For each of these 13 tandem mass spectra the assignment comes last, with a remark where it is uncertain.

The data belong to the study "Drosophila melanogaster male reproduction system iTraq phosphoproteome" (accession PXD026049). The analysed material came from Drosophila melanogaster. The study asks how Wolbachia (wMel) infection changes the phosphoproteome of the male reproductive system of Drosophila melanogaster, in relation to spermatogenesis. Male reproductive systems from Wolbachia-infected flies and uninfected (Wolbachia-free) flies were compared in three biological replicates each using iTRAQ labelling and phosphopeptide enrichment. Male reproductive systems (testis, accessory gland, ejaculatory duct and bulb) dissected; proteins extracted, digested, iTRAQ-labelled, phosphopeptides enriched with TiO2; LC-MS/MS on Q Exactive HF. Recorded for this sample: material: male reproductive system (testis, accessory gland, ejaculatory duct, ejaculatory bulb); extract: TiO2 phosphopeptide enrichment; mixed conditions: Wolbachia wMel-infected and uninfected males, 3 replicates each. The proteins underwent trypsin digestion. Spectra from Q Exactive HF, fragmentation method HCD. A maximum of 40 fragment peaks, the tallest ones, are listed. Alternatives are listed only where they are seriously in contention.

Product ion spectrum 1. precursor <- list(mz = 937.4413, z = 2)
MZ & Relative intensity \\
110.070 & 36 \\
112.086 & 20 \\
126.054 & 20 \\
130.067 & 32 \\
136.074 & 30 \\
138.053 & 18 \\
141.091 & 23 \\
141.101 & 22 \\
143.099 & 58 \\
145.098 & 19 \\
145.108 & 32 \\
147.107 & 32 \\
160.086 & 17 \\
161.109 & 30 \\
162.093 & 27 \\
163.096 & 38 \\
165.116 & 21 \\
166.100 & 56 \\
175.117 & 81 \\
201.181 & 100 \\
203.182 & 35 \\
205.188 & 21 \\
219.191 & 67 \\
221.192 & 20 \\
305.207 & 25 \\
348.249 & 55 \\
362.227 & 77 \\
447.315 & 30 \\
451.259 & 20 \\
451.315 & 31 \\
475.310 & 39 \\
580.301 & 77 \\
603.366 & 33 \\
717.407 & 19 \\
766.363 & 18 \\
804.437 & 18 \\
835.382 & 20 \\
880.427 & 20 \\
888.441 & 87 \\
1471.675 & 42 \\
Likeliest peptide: [iTRAQ8plex]-GLQNSHS[Phospho]ADELYR
Confidence in the match: 0.99
Peak identities: 175.117 (y1), 451.259 (y3), 580.301 (y4), 766.363 (y6), 362.227 (b1), 475.310 (b2), 603.366 (b3), 717.407 (b4), 804.437 (b5), 835.382 (y7-H3PO4), 447.315 (a2), 888.441 (parent-H3PO4++), 110.070 (immonium H), 112.086 (immonium R-NH3), 136.074 (immonium Y), 305.207 (intact tag)

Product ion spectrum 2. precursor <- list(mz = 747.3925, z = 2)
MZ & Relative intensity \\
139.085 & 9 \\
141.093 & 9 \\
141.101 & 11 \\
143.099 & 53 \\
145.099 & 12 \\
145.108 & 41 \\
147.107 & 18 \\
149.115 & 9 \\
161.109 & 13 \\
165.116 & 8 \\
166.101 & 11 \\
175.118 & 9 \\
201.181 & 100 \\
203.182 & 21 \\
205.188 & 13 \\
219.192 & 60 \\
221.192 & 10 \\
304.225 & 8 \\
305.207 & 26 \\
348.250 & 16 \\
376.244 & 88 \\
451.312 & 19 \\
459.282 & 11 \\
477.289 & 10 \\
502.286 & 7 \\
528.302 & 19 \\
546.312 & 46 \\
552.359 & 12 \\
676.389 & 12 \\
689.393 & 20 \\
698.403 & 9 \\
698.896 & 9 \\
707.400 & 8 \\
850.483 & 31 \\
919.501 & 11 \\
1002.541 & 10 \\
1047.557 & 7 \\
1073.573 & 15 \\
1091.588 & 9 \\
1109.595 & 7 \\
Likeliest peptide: [iTRAQ8plex]-ATS[Phospho]PSNTK[iTRAQ8plex]
Confidence in the match: 0.99
Peak identities: 451.312 (y1), 552.359 (y2), 850.483 (y5), 376.244 (b1), 477.289 (b2), 919.501 (y6-H3PO4), 459.282 (b2-H2O), 546.312 (b3-H3PO4), 348.250 (a1), 698.403 (parent-H3PO4++), 305.207 (intact tag)

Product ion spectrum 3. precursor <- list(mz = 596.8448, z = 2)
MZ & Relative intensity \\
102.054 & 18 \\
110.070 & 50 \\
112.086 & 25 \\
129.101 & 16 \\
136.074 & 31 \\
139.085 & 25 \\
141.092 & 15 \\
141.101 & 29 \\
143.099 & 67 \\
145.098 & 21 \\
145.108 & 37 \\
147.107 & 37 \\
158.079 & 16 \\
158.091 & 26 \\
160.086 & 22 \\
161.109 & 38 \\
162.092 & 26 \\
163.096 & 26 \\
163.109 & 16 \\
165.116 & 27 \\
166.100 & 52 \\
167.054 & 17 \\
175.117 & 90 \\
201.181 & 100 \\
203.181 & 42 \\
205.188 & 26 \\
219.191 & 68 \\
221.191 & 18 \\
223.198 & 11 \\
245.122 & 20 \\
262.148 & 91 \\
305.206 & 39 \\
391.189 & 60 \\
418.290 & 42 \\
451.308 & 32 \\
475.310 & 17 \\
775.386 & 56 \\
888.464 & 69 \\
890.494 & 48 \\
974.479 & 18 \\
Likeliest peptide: [iTRAQ8plex]-IGVLDESR
Confidence in the match: 0.99
Peak identities: 175.117 (y1), 262.148 (y2), 391.189 (y3), 775.386 (y7), 418.290 (b1), 475.310 (b2), 158.091 (y1-NH3), 245.122 (y2-NH3), 102.054 (immonium E), 112.086 (immonium R-NH3)

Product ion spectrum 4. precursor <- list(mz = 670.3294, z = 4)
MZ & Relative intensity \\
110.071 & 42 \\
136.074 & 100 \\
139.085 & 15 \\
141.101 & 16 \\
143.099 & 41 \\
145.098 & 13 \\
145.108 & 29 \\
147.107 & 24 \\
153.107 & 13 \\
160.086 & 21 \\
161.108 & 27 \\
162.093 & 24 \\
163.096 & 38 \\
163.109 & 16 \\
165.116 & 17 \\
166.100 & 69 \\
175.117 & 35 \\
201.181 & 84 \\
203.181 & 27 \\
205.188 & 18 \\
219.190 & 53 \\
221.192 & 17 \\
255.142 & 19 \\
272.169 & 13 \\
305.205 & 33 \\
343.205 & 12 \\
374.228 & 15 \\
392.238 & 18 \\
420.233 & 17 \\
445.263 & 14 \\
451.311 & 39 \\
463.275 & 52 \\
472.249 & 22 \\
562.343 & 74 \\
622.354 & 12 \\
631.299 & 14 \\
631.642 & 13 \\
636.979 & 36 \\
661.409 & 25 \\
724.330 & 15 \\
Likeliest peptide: [iTRAQ8plex]-SAVVYTS[Phospho]ADEK[iTRAQ8plex]DHDEAPR
Confidence in the match: 0.40
Next best: [iTRAQ8plex]-SAVVYT[Phospho]SADEK[iTRAQ8plex]DHDEAPR [0.30]; [iTRAQ8plex]-SAVVY[Phospho]TSADEK[iTRAQ8plex]DHDEAPR [0.25]
The peaks do not settle the modification site.
Peak identities for the leading candidate: 175.117 (y1), 272.169 (y2), 343.205 (y3), 472.249 (y4), 724.330 (y6), 392.238 (b1), 463.275 (b2), 562.343 (b3), 661.409 (b4), 255.142 (y2-NH3), 445.263 (b2-H2O), 110.071 (immonium H), 136.074 (immonium Y)

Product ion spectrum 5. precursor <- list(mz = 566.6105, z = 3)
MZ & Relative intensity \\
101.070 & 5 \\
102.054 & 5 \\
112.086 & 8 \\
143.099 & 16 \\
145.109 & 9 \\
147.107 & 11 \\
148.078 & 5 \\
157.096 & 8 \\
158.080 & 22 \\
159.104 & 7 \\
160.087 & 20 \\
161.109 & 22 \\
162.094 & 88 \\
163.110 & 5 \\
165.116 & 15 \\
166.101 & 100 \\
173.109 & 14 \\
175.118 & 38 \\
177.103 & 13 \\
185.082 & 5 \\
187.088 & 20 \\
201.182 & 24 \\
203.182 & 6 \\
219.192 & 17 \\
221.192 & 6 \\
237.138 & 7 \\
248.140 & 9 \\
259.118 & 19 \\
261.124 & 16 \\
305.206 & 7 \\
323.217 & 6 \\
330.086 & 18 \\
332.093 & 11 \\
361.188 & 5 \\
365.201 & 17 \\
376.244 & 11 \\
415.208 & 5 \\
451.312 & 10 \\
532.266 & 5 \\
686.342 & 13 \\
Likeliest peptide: [iTRAQ8plex]-ATS[Phospho]PDRPGELDR
Confidence in the match: 0.65
Next best: [iTRAQ8plex]-AT[Phospho]SPDRPGELDR [0.20]
The peaks do not settle the modification site.
Peak identities for the leading candidate: 175.118 (y1), 532.266 (y4), 686.342 (y6), 376.244 (b1), 102.054 (immonium E), 112.086 (immonium R-NH3)

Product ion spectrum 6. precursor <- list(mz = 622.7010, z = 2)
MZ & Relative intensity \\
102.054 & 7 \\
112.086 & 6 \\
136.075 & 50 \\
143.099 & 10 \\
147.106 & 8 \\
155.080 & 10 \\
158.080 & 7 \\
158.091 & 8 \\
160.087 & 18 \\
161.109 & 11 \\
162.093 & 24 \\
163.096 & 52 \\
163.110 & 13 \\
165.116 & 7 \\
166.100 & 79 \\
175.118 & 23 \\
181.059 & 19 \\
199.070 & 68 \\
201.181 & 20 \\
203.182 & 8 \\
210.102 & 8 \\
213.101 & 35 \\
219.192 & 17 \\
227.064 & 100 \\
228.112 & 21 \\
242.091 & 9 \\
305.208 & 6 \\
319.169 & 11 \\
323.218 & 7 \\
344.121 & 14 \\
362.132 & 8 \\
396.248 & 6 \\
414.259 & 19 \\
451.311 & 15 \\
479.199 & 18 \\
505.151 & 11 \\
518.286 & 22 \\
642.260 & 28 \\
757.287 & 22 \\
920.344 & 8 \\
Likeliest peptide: [Acetyl]-S[Phospho]DYDYC[Carbamidomethyl]GSR
Confidence in the match: 0.99
Peak identities: 175.118 (y1), 319.169 (y3), 479.199 (y4), 642.260 (y5), 757.287 (y6), 920.344 (y7), 158.091 (y1-NH3), 227.064 (b2-H3PO4), 505.151 (b4-H3PO4), 112.086 (immonium R-NH3), 136.075 (immonium Y)

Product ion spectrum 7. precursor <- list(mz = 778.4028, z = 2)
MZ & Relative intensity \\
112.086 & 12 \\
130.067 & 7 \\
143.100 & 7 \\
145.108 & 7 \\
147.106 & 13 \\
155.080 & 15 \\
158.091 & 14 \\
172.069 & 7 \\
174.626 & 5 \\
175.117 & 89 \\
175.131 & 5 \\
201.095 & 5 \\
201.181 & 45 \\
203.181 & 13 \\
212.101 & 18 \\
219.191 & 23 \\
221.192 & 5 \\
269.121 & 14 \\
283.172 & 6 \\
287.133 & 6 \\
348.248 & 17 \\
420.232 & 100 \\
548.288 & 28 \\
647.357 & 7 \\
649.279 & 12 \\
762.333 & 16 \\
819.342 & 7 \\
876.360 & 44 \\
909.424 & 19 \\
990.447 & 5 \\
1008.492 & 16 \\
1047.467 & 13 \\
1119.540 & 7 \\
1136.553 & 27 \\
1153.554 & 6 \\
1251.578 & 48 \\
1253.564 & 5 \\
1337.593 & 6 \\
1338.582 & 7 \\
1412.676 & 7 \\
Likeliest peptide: [iTRAQ8plex]-DQVSNSAFVER
Confidence in the match: 0.90
Peak identities: 175.117 (y1), 909.424 (y8), 1008.492 (y9), 1136.553 (y10), 420.232 (b1), 548.288 (b2), 647.357 (b3), 1153.554 (b8), 158.091 (y1-NH3), 287.133 (y2-NH3), 112.086 (immonium R-NH3)

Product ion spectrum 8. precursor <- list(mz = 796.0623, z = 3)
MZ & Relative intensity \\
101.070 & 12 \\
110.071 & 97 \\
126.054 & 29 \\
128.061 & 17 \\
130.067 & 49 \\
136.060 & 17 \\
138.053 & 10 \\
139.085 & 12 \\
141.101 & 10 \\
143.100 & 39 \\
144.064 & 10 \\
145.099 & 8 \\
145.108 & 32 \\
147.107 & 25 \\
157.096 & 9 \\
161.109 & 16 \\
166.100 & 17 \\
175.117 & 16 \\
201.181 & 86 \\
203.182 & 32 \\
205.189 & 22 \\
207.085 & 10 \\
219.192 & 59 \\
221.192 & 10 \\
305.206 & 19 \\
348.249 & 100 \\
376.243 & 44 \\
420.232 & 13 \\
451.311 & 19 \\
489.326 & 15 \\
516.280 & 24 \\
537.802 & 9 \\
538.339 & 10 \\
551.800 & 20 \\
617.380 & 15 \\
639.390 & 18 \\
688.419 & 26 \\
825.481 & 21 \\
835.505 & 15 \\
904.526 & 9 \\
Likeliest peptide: [iTRAQ8plex]-AIGAAHHS[Phospho]APSS[Phospho]PVTSK[iTRAQ8plex]
Confidence in the match: 0.90
Next best: [iTRAQ8plex]-AIGAAHHS[Phospho]APS[Phospho]SPVTSK[iTRAQ8plex] [0.10]
The peaks do not settle the modification site.
Peak identities for the leading candidate: 451.311 (y1), 538.339 (y2), 639.390 (y3), 835.505 (y5), 376.243 (b1), 489.326 (b2), 617.380 (b4), 688.419 (b5), 825.481 (b6), 904.526 (y6-H3PO4), 516.280 (b8-H3PO4++), 551.800 (b9-H3PO4++), 348.249 (a1), 110.071 (immonium H), 305.206 (intact tag)

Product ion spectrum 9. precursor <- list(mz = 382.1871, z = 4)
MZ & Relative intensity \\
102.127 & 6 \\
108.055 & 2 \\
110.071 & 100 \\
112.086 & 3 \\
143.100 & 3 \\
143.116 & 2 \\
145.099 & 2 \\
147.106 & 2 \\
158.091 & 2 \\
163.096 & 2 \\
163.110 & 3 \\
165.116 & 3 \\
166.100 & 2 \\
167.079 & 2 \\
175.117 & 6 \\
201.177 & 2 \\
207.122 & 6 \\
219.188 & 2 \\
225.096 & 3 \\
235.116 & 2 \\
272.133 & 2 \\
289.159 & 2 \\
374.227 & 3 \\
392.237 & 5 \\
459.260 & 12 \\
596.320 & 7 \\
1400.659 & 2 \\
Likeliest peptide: [iTRAQ8plex]-SHS[Phospho]PHHGINR
Confidence in the match: 0.95
Peak identities: 175.117 (y1), 289.159 (y2), 459.260 (y4), 596.320 (y5), 392.237 (b1), 158.091 (y1-NH3), 272.133 (y2-NH3), 207.122 (internal PH-CO), 235.116 (internal PH), 110.071 (immonium H), 112.086 (immonium R-NH3)

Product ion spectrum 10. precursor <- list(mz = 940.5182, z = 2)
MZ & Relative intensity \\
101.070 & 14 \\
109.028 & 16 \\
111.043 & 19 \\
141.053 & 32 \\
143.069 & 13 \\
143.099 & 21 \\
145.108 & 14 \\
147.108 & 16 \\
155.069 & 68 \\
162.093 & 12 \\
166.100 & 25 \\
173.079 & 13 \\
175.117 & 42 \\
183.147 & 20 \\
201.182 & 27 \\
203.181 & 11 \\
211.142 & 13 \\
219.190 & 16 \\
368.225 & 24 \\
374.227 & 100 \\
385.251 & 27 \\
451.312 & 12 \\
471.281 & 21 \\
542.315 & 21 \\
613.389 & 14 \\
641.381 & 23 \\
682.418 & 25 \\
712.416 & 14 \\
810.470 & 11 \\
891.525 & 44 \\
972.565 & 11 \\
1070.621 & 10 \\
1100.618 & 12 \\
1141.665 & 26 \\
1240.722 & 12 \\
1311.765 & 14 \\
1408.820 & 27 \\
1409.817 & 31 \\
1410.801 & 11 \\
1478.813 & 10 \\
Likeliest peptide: [iTRAQ8plex]-S[Phospho]PAVAFLQPSIPLR
Confidence in the match: 0.99
Peak identities: 175.117 (y1), 385.251 (y3), 682.418 (y6), 810.470 (y7), 1070.621 (y9), 1141.665 (y10), 1240.722 (y11), 1311.765 (y12), 1408.820 (y13), 368.225 (y3-NH3), 471.281 (b2-H3PO4), 542.315 (b3-H3PO4), 641.381 (b4-H3PO4), 712.416 (b5-H3PO4), 972.565 (b7-H3PO4), 1100.618 (b8-H3PO4), 891.525 (parent-H3PO4++), 101.070 (immonium Q), 1409.817 (y13 M+1)

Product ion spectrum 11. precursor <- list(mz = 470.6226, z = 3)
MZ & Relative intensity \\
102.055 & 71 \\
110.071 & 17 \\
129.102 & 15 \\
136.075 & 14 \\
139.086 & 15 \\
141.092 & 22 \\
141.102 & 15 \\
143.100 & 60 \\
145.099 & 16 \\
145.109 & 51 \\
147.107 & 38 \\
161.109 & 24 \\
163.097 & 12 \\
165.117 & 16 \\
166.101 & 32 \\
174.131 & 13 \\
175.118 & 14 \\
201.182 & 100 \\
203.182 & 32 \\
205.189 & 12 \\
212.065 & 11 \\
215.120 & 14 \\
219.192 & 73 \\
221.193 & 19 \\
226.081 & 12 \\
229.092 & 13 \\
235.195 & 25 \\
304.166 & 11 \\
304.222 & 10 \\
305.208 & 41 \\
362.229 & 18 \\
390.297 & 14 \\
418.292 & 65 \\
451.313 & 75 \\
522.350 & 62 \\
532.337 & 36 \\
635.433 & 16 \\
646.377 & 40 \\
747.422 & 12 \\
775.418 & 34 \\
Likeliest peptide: [iTRAQ8plex]-INNEIAK[iTRAQ8plex]
Confidence in the match: 0.99
Peak identities: 451.313 (y1), 522.350 (y2), 635.433 (y3), 418.292 (b1), 532.337 (b2), 646.377 (b3), 775.418 (b4), 390.297 (a1), 747.422 (a4), 102.055 (immonium E), 305.208 (intact tag)

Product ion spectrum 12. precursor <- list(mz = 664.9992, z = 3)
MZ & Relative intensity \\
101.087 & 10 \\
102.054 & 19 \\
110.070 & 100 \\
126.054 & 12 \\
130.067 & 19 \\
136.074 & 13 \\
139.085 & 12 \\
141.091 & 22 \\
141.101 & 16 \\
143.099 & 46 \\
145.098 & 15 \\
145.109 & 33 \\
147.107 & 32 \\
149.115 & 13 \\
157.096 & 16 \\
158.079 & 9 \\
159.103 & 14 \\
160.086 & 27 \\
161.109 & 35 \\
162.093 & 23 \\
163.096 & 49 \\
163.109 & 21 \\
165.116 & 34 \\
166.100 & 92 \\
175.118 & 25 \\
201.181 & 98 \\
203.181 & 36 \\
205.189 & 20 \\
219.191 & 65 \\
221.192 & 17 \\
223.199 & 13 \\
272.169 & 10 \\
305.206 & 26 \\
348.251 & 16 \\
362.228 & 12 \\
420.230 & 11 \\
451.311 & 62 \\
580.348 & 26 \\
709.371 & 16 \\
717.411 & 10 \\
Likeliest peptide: [iTRAQ8plex]-GFAETTS[Phospho]PTHEK[iTRAQ8plex]
Confidence in the match: 0.30
Next best: [iTRAQ8plex]-GFAETTSPT[Phospho]HEK[iTRAQ8plex] [0.30]; [iTRAQ8plex]-GFAET[Phospho]TSPTHEK[iTRAQ8plex] [0.15]; [iTRAQ8plex]-GFAETT[Phospho]SPTHEK[iTRAQ8plex] [0.10]
The peaks do not settle the modification site.
Peak identities for the leading candidate: 451.311 (y1), 580.348 (y2), 717.411 (y3), 362.228 (b1), 709.371 (b4), 102.054 (immonium E), 110.070 (immonium H), 305.206 (intact tag)

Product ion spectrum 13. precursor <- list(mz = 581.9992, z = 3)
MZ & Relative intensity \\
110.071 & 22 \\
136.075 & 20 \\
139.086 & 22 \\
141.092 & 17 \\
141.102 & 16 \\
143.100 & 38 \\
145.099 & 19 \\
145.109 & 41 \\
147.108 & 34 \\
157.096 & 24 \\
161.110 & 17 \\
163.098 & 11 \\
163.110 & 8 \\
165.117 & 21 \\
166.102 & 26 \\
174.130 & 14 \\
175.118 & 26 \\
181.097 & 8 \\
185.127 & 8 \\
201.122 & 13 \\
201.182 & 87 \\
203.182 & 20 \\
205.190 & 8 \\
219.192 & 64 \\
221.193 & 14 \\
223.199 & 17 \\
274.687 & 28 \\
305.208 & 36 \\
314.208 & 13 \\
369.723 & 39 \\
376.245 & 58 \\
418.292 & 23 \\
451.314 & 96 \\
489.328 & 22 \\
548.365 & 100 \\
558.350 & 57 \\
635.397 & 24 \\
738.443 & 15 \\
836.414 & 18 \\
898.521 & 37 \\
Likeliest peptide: [iTRAQ8plex]-ALS[Phospho]PTAALSPK[iTRAQ8plex]
Confidence in the match: 0.99
Peak identities: 451.314 (y1), 548.365 (y2), 274.687 (y2++), 635.397 (y3), 376.245 (b1), 489.328 (b2), 558.350 (b3-H3PO4), 836.414 (b5-H2O), 898.521 (b7-H3PO4), 305.208 (intact tag)